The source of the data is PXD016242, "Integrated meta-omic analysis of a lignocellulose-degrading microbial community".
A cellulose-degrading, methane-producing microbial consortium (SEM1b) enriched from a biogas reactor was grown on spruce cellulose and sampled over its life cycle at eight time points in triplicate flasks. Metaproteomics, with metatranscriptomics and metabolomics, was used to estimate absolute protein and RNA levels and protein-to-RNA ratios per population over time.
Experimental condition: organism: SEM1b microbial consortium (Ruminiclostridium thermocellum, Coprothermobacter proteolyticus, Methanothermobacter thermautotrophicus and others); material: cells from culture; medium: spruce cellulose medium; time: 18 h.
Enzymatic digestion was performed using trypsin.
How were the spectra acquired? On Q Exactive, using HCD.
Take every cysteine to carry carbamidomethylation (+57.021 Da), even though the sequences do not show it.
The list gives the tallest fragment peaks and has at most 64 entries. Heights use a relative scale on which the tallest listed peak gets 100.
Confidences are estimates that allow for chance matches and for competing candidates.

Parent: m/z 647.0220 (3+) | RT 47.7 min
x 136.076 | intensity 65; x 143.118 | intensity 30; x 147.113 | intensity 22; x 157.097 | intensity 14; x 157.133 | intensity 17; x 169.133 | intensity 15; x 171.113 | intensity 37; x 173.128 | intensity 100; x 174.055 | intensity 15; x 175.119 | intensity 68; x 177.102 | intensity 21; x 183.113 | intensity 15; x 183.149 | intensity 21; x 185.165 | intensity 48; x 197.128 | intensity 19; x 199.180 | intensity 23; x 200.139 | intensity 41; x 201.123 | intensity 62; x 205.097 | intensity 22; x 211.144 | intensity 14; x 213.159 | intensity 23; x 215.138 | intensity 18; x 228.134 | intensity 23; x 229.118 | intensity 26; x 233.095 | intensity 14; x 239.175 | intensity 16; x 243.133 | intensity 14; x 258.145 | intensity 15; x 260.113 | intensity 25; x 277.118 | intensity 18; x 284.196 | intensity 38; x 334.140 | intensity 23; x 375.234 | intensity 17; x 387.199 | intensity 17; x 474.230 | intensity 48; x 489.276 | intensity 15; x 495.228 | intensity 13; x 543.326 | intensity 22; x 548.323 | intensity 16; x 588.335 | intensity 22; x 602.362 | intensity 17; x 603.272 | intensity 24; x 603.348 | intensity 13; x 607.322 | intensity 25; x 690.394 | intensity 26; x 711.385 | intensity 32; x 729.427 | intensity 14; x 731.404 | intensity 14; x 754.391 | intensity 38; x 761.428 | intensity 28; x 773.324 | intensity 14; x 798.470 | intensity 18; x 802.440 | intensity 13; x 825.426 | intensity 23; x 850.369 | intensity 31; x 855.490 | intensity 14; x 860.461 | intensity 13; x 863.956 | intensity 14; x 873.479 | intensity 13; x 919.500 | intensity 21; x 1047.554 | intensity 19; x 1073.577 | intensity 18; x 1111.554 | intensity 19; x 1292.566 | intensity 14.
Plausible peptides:
#1 VAIIGAGFVGASAAFTM[Oxidation]ALR 90%
Molecular formula: C88H143N23O24S
Precursor error: +2.3 ppm
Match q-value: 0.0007
Source protein: L-lactate dehydrogenase (ldh, A3DCA4)
Peak identities: 175.119 y1+, 284.196 b3+, 754.391 y6+, 171.113 b2+, 143.118 a2+, 761.428 y7-CH4SO+, 690.394 y6-CH4SO+, 607.322 y5+, 825.426 y7+, 543.326 y5-CH4SO+, 919.500 y9-CH4SO+, 1047.554 y11-CH4SO+, 1111.554 y11+, 729.427 b8+